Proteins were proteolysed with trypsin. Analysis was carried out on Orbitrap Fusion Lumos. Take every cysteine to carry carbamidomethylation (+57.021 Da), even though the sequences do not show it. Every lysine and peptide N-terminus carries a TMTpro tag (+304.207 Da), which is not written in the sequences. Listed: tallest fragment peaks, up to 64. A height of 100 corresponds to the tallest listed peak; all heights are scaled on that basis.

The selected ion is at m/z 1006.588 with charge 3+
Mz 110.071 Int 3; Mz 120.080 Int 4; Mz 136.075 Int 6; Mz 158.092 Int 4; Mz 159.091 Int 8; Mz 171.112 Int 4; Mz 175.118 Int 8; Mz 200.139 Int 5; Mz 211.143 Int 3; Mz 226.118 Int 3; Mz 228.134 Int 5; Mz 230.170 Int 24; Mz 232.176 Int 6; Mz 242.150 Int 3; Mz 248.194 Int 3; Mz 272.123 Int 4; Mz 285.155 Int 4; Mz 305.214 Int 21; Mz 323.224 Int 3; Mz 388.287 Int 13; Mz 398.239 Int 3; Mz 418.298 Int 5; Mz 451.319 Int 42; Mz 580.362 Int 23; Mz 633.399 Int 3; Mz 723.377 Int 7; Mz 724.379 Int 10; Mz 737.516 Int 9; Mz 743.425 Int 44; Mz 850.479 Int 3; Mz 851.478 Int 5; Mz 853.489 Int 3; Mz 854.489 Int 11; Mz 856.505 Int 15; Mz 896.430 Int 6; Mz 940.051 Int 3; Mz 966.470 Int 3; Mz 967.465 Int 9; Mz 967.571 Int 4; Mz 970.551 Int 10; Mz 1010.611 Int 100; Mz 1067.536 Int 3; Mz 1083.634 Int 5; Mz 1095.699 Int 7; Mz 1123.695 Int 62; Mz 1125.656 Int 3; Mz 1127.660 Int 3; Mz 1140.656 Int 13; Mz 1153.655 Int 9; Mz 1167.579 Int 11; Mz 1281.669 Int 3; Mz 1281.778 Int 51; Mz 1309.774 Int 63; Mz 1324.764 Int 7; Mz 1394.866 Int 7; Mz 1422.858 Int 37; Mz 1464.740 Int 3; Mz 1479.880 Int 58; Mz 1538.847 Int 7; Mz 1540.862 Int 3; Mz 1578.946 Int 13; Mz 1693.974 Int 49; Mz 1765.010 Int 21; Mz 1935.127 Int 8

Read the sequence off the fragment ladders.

Since the precursor at m/z 1006.588 has charge 3+, its neutral mass is 3016.742 Da.

y ions in order from the C-terminus, measured from water plus a proton (19.018):
y1 451.319: +432.301 = K(+304.21)
y2 580.362: +129.043 = E
y3 743.425: +163.063 = Y
y4 856.505: +113.080 = L/I
y5 970.551: +114.046 = N
y6 1083.634: +113.083 = L/I
y7 1140.656: +57.022 = G
Spacing between the final y ion and MH+: 1877.09 = a stretch of undetermined residues

b fragments, read from the N-terminus, starting with one proton (1.007):
b1 737.516: +736.509 = K(+304.21) with the terminal +304.21
b? 1010.611: +273.095 = a gap, perhaps C(+57.02) + L/I, or S + W
b? 1123.695: +113.084 = L/I
b? 1309.774: +186.079 = W
b? 1422.858: +113.084 = L/I
b? 1479.880: +57.022 = G
b? 1578.946: +99.066 = V
b? 1693.974: +115.028 = D
b? 1765.010: +71.036 = A
b? 1935.127: +170.117 = a gap, perhaps A + V, or G + L/I

Across the two ladders, b 1765.010 to the complement of y 1140.656: 113.09 = L/I

The steps fix K{273.095}LWLGVDALGLNLYEK, where a mass stands for residues that they leave open. L is written for L/I.

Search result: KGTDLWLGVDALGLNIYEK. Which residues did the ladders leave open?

The gap of 273.095 is GTD, calculated 273.096.
Its calculated mass is 3016.742 Da, and the precursor gives 3016.742.

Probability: 99%
Fragment ions: immonium Y = 136.075; immonium W = 159.091; internal LG = 171.112; internal LN-CO = 200.139; internal LN = 228.134; internal ALG = 242.150; internal GVD = 272.123; internal GLN = 285.155; intact tag = 305.214; internal LGLN = 398.239; y1 = 451.319; y2 = 580.362; b1 = 737.516; y3 = 743.425; y4 = 856.505; y5 = 970.551; b4 = 1010.611; y6 = 1083.634; a5 = 1095.699; b5 = 1123.695; y7 = 1140.656; a6 = 1281.778; b6 = 1309.774; a7 = 1394.866; b7 = 1422.858; b8 = 1479.880; b9 = 1578.946; b10 = 1693.974; b11 = 1765.010; b13 = 1935.127